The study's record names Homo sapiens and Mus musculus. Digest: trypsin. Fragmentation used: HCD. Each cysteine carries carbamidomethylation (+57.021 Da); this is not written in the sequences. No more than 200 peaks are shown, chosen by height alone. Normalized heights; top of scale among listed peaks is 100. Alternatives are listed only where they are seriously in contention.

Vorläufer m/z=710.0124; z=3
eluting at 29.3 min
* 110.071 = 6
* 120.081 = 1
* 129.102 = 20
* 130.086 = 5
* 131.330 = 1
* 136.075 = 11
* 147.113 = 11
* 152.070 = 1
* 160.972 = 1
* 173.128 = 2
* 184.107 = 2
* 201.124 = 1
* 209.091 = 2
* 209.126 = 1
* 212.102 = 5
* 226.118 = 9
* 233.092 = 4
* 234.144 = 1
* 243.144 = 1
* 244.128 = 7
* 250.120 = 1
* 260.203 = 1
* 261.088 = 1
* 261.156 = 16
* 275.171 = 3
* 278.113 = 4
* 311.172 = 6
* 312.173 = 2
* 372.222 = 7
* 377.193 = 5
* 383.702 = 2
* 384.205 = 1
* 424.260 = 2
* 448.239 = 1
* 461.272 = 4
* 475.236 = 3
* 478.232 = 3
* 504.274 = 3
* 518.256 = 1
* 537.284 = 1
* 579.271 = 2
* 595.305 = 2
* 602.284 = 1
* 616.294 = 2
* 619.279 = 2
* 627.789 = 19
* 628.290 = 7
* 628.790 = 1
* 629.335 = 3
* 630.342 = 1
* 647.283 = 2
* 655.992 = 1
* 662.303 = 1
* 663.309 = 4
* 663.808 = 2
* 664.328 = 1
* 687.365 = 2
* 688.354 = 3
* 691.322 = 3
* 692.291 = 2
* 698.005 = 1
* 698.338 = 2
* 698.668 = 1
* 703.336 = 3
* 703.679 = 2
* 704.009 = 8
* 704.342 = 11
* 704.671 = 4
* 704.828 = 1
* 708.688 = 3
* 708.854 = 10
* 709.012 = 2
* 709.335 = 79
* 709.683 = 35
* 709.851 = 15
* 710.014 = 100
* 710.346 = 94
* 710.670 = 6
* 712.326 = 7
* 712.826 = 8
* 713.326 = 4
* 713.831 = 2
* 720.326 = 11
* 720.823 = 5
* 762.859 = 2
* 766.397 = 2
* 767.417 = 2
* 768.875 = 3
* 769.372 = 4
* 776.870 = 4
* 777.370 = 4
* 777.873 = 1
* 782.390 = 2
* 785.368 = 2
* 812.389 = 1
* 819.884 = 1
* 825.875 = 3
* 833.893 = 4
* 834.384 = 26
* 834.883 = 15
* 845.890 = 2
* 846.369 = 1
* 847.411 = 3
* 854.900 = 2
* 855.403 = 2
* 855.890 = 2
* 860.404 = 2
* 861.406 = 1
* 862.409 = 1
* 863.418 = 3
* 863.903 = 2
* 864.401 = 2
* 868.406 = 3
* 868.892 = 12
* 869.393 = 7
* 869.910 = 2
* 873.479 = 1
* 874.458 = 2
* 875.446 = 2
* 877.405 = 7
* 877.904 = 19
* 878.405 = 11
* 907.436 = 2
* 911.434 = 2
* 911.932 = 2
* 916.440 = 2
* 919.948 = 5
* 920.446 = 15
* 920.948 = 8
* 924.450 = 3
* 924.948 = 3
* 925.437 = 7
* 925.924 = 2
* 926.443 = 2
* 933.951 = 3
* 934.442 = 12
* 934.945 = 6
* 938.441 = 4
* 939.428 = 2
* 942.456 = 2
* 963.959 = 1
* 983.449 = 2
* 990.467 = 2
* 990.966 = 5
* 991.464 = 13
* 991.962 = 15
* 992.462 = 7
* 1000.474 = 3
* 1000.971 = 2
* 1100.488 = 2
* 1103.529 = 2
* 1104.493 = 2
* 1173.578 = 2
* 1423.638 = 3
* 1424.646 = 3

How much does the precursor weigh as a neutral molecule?
2127.015 Da. Working: subtract the proton mass 1.00728 from the m/z, then multiply by 3.

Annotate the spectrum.
147.113 = y1, 261.156 = y2, 461.272 = y4, 874.458 = y8, 1173.578 = y11, 377.193 = b6++, 478.232 = b8++, 627.789 = b11++, 663.309 = b12++, 720.326 = b13++, 776.870 = b14++, 834.384 = b15++, 877.904 = b16++, 934.442 = b17++, 991.464 = b18++, 129.102 = y1-H2O, 130.086 = y1-NH3, 243.144 = y2-H2O, 244.128 = y2-NH3, 311.172 = b5-NH3++, 938.441 = b8-NH3, 619.279 = b11-NH3++, 825.875 = b15-NH3++, 868.892 = b16-H2O++, 925.437 = b17-H2O++, 925.924 = b17-NH3++, 704.009 = p-H2O+++, 710.014 = p+++, 173.128 = internal SI-CO, 201.124 = internal SI, 628.290 = b11++ iso1, 628.790 = b11++ iso2, 663.808 = b12++ iso1, 704.342 = p-H2O+++ iso1, 704.671 = p-H2O+++ iso2, 710.346 = p+++ iso1, 720.823 = b13++ iso1, 777.370 = b14++ iso1, 777.873 = b14++ iso2, 834.883 = b15++ iso1, 869.393 = b16-H2O++ iso1, 878.405 = b16++ iso1, 934.945 = b17++ iso1, 991.962 = b18++ iso1, 992.462 = b18++ iso2

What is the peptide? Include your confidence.
MPPRRDAMPSDANLN[Deamidated]SINK - 0.98

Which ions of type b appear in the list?
b6, b8, b11, b12, b13, b14, b15, b16, b17 and b18.